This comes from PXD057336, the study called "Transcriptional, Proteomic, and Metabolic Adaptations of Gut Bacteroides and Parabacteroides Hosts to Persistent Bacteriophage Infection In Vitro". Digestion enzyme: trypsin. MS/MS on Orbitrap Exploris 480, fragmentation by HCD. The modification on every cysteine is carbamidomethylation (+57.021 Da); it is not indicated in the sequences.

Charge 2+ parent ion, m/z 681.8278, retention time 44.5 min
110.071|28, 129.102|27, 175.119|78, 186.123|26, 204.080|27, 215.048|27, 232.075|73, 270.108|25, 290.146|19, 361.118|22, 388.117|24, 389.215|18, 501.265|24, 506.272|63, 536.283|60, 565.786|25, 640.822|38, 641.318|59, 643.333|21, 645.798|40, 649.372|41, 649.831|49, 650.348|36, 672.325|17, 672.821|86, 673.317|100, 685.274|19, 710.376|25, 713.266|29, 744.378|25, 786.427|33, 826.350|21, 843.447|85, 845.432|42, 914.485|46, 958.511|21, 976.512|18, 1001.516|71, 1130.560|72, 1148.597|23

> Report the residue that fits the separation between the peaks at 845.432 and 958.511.
For a gap of 113.079, the match is leucine or isoleucine (L/I), with residue mass 113.084.

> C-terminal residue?
R (arginine).

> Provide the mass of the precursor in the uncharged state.
With 1.00728 as the proton mass, (m/z − 1.00728) × 2 = 1361.641 Da.

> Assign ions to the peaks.
m/z 110.071: immonium H
m/z 175.119: y1+
m/z 388.117: b3-NH3+
m/z 506.272: y4+
m/z 643.333: y5+
m/z 649.831: parent-CH4SO++
m/z 672.821: parent-H2O++
m/z 673.317: parent-NH3++
m/z 744.378: y6+
m/z 845.432: y7+
m/z 958.511: y8+

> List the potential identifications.
QEM(+15.99)LTTHPSFR 99%

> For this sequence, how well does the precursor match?
Theoretical m/z = 681.8272, thus error = +0.9 ppm.

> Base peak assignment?
The ion observed at m/z 673.317 is parent-NH3++. It represents the whole peptide after loss of ammonia.

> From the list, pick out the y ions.
y1, y4, y5, y6, y7 and y8.